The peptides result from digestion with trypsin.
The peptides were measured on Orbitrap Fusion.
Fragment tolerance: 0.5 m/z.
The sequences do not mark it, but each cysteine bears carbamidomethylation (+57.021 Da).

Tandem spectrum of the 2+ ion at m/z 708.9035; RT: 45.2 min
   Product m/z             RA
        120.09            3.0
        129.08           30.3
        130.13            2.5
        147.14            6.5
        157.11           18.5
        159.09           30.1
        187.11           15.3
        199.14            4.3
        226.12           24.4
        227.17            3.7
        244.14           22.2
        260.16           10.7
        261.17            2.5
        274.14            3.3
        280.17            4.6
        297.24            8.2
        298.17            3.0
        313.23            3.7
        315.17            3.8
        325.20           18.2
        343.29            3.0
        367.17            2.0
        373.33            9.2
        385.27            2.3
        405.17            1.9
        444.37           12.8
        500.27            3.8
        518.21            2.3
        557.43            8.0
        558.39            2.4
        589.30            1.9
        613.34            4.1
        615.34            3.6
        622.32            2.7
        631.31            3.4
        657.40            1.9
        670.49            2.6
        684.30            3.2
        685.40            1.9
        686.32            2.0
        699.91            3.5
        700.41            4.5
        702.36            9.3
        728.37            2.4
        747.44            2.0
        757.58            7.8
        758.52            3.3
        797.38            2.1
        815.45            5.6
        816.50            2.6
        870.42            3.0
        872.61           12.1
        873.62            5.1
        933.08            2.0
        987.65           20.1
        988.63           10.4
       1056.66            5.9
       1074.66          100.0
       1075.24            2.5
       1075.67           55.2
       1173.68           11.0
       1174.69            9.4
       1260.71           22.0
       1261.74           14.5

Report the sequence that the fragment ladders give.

The 2+ precursor at m/z 708.9035 corresponds to a neutral mass of 1415.792 Da.

y ions read from the C-terminal end; the starting point is water plus a proton (19.018):
y1 147.14: +128.12 = K/Q
y2 260.16: +113.02 = L/I
y3 373.33: +113.17 = L/I
y4 444.37: +71.04 = A
y5 557.43: +113.06 = L/I
y6 670.49: +113.06 = L/I
y7 757.58: +87.09 = S
y8 872.61: +115.03 = D
y9 987.65: +115.04 = D
y10 1074.66: +87.01 = S
y11 1173.68: +99.02 = V
y12 1260.71: +87.03 = S
Mass difference, last y ion to MH+: 156.09 = possibly R, or G + V (order not shown)

Reading from the N-terminal end, the b series starts at a proton (1.007):
b ion 157.11: +156.10 = possibly R, or G + V (order not shown)
b ion 244.14: +87.03 = S
b ion 343.29: +99.15 = V
b ion 747.44: +404.15 = residues left unassigned

So far the sequence reads [156.10 Da]SVSDDSLLALL(K/Q), with masses in place of the unread parts. I and L are not distinguished.

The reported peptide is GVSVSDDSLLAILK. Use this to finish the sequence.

GV weighs 156.090, for the gap of 156.10.
The peptide's calculated mass is 1415.787 Da.

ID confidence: near certain
Identified fragments: 129.08 a2+, 147.14 y1+, 157.11 b2+, 226.12 b3-H2O+, 244.14 b3+, 260.16 y2+, 315.17 a4+, 325.20 b4-H2O+, 343.29 b4+, 373.33 y3+, 444.37 y4+, 557.43 y5+, 558.39 y5+ 13C, 670.49 y6+, 699.91 precursor-H2O++, 747.44 b8+, 757.58 y7+, 758.52 y7+ 13C, 872.61 y8+, 873.62 y8+ 13C, 987.65 y9+, 988.63 y9+ 13C, 1056.66 y10-H2O+, 1074.66 y10+, 1173.68 y11+, 1174.69 y11+ 13C, 1260.71 y12+, 1261.74 y12+ 13C